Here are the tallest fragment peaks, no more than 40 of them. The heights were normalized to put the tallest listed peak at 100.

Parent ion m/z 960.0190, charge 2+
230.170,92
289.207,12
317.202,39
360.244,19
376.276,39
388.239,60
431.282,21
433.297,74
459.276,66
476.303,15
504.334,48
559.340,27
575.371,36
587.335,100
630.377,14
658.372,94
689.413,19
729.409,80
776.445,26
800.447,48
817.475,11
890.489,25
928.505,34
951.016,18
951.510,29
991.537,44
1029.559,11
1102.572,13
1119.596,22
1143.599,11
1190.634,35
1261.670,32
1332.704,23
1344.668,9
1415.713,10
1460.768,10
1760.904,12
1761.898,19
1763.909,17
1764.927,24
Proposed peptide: (tmt)-SAAQAAAQTNSNAAGK(tmt) [almost certain]
PTMs: a TMT 6/10/11-plex tag on the N-terminus and a TMT 6/10/11-plex tag on K16
Chemical formula: C73[13C]8H137N23[15N]2O28
Theoretical neutral mass: 1918.0274 Da
Error: -2.1 ppm
Explained intensity: 93%
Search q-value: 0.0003
Measured neutral mass: 1918.023 Da
Order not fixed by the main ion series: none
Annotation:
cleaved tag	230.170
a1+	289.207
b1+	317.202
a2+	360.244
y1+	376.276
b2+	388.239
a3+	431.282
y2+	433.297
b3+	459.276
y3+	504.334
a4+	559.340
y4+	575.371
b4+	587.335
a5+	630.377
b5+	658.372
y5+	689.413
b6+	729.409
y6+	776.445
b7+	800.447
y7+	890.489
b8+	928.505
precursor-H2O++	951.016
precursor-NH3++	951.510
y8+	991.537
b9+	1029.559
y9-NH3+	1102.572
y9+	1119.596
b10+	1143.599
y10+	1190.634
y11+	1261.670
y12+	1332.704
b12+	1344.668
b13+	1415.713
y13+	1460.768

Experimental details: This one is from Homo sapiens. Sample conditions: material: lung tissue; clinical group: never-smoker lung adenocarcinoma without EGFR or ALK alteration; extract: tryptic peptides, high-pH reversed-phase fraction, global proteome; fraction: 12. The proteins were cleaved with trypsin. Which instrument and fragmentation? Q Exactive and HCD.